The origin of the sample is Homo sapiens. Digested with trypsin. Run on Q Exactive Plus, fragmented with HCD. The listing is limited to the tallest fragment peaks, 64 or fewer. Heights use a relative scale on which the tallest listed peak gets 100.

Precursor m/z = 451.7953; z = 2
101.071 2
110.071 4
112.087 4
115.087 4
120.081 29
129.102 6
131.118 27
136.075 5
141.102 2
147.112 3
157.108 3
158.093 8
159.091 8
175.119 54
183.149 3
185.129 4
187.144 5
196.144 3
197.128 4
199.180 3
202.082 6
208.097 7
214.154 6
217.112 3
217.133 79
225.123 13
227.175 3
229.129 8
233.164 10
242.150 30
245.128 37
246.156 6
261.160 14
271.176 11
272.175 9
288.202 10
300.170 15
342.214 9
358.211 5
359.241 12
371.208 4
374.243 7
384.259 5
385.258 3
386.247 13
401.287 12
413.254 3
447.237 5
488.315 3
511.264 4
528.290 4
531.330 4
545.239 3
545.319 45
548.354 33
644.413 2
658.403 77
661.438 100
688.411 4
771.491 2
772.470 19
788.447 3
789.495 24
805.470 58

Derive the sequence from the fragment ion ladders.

Neutral precursor mass: 901.576 Da, from m/z 451.7953 at charge 2+.

The y ladder begins at 19.018 (water plus a proton) and is read from the C-terminus:
y1 175.119: +156.101 = R
y2 288.202: +113.083 = L/I
y3 401.287: +113.085 = L/I
y4 548.354: +147.067 = F
y5 661.438: +113.084 = L/I
y6 789.495: +128.057 = Q
Remaining mass between the last y ion and MH+: 113.09 = L/I

The peptide matched here is IQLFLLR; its mass is calculated as 901.575 Da. The ladders do not distinguish L from I.

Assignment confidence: secure
Peak labels: {"y(1) +R": 175.119, "y(2) +L": 288.202, "y(3) +L": 401.287, "y(4) +F": 548.354, "y(5) +L": 661.438, "y(6) +Q": 789.495, "b(2) +IQ": 242.150, "y(1)-H2O": 157.108, "y(1)-NH3": 158.093, "y(2)-NH3": 271.176, "y(3)-NH3": 384.259, "y(4)-NH3": 531.330, "y(5)-NH3": 644.413, "y(6)-NH3": 772.470, "b(2)-NH3": 225.123, "a(2)": 214.154, "internal-LFL": 374.243, "immonium Q": 101.071, "immonium R-NH3": 112.087, "immonium F": 120.081}